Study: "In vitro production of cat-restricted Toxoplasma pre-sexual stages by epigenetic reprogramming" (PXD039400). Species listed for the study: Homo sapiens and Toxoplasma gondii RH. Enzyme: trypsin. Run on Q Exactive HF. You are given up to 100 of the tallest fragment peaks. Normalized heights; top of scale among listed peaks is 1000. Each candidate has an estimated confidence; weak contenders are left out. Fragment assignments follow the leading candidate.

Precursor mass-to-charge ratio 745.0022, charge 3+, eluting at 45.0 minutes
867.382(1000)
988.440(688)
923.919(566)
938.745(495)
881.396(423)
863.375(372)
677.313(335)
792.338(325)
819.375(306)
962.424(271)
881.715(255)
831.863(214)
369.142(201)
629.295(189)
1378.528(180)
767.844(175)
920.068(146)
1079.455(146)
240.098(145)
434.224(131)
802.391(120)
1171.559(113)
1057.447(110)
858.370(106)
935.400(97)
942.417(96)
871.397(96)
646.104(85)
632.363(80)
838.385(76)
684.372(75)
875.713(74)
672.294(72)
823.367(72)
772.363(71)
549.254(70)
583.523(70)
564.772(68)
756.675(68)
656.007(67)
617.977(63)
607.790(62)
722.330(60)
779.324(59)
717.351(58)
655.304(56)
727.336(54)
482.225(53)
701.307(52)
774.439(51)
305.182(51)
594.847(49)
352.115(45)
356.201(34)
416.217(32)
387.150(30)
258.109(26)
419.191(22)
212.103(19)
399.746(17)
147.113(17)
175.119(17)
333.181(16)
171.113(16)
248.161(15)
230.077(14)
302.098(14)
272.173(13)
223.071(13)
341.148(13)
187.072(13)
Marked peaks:
147.11,y1 +K
248.16,y2 +T
305.18,y3 +G
434.22,y4 +E
549.25,y5 +D
677.31,y7 +GA
792.34,y8 +D
863.38,y9 +A
1079.46,y11 +SE
767.84,y15++
831.86,y16++ +Q
867.38,y17++ +A
923.92,y18++ +L
988.44,y19++ +E
258.11,b2 +EQ
387.15,b3 +E
416.22,y4-H2O
858.37,y17-H2O++
240.10,b2-H2O
369.14,b3-H2O
482.23,b4-H2O
187.07,int. AD
302.10,int. DEG
Leading candidate: EQELAQRPSDSEADGADEGTK - 0.99
Modifications: none | Calculated mass: 2231.9778 Da | Error: +3.1 ppm | Order not fixed by the main ion series: E1-Q2, R7-D10, S11-E12, G15-A16